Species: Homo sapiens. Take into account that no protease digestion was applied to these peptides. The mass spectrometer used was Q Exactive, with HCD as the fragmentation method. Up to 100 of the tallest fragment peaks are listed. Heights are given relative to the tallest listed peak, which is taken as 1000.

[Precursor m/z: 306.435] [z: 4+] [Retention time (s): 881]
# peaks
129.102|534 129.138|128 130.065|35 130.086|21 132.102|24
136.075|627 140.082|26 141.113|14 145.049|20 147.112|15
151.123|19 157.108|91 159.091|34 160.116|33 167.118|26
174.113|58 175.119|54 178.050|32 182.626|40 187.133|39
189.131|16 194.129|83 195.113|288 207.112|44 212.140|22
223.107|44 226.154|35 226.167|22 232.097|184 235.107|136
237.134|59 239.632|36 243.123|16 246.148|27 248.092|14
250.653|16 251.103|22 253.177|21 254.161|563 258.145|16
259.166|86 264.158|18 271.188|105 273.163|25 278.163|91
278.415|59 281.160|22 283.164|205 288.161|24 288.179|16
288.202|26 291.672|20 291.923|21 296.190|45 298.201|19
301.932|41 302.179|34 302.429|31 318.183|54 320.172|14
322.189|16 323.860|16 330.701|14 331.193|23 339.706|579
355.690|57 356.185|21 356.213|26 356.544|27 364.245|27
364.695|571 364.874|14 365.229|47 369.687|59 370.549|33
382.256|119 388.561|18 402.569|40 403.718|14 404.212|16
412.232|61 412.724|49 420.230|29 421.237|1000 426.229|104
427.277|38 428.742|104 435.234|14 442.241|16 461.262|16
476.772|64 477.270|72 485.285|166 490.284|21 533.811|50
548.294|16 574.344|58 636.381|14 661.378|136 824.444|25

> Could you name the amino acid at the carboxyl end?
Leucine or isoleucine, L/I.

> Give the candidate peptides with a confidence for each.
RPKYSFRRL - 99%

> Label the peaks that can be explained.
132.102 [y1], 136.075 [imm(Y)], 182.626 [b3-H2O++], 207.112 [SF-CO internal], 223.107 [YS-CO internal], 226.154 [PK internal], 226.167 [a2], 235.107 [SF internal], 237.134 [b2-NH3], 251.103 [YS internal], 254.161 [b2], 264.158 [b4-H2O++], 273.163 [b4++], 281.160 [y6+++], 288.202 [y2], 296.190 [y4++], 301.932 [precursor-H2O++++], 302.179 [precursor-NH3++++], 302.429 [precursor-NH3++++ iso1], 323.860 [y7+++], 330.701 [y5-H2O++], 331.193 [y5-NH3++], 339.706 [y5++], 356.213 [y8+++], 356.544 [y8+++ iso1], 364.245 [b3-H2O], 365.229 [b3-NH3], 382.256 [b3], 412.232 [y6-H2O++], 412.724 [y6-NH3++], 421.237 [y6++], 427.277 [y3-NH3], 476.772 [y7-NH3++], 477.270 [y7-NH3++ iso1], 485.285 [y7++], 533.811 [y8++], 574.344 [y4-NH3], 661.378 [y5-NH3], 824.444 [y6-NH3]

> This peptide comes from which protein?
P2X purinoceptor 7 (P2RX7, Q99572), residues 270 to 278.

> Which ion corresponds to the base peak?
Ion: y6++. m/z: 421.237. Corresponds to the last 6 residues (YSFRRL), charge 2+.

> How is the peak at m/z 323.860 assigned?
m/z 323.860 corresponds to y7+++, i.e. the last 7 residues (KYSFRRL), charge 3+.

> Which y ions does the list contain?
y1, y2, y4, y5, y6, y7 and y8.